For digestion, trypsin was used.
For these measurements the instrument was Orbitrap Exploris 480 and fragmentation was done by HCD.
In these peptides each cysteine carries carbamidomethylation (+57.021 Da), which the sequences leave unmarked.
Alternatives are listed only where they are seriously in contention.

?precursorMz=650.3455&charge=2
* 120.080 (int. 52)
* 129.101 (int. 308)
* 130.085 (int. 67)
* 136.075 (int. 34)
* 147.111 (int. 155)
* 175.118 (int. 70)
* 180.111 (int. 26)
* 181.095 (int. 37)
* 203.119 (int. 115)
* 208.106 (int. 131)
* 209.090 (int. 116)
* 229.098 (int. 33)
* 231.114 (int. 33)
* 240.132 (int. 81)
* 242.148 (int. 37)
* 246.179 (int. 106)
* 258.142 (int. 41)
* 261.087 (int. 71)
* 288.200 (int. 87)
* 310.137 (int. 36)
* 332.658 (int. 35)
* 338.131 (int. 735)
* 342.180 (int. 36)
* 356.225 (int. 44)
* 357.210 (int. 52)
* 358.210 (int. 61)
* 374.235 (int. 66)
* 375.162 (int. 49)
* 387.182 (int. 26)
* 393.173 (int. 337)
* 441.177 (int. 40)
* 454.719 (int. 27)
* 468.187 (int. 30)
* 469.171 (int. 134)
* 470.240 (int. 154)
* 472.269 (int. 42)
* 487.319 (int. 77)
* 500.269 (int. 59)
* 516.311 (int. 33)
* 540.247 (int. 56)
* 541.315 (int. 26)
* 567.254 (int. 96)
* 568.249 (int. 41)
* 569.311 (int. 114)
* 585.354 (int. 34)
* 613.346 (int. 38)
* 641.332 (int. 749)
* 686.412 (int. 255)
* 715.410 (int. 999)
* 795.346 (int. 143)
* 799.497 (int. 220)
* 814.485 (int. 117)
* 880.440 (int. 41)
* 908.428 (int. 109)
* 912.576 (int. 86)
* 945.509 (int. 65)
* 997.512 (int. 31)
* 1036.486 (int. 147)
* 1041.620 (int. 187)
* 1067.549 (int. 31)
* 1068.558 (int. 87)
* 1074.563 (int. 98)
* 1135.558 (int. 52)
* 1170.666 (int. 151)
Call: QPEMVPMLQVK - high, 99%
Modifications: none; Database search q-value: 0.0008
Fragment matches: y1 +K at 147.111, y2 +V at 246.179, y3 +Q at 374.235, y4 +L at 487.319, y6 +PM at 715.410, y6^2 at 358.210, y7 +V at 814.485, y8 +M at 945.509, y9 +E at 1074.563, y1-18 at 129.101, y1-17 at 130.085, y3-18 at 356.225, y3-17 at 357.210, b2-18 at 208.106, b2-17 at 209.090, b3-17 at 338.131, b4-18 at 468.187, b4-17 at 469.171, b5-18 at 567.254, b7-18 at 795.346, b8-18 at 908.428, b9-18 at 1036.486, b10-18 at 1135.558, precursor-18^2 at 641.332, internal-MV-28 at 203.119, internal-PM at 229.098, internal-MV at 231.114, internal-LQ at 242.148, internal-EM at 261.087, internal-PML at 342.180, internal-PMLQ at 470.240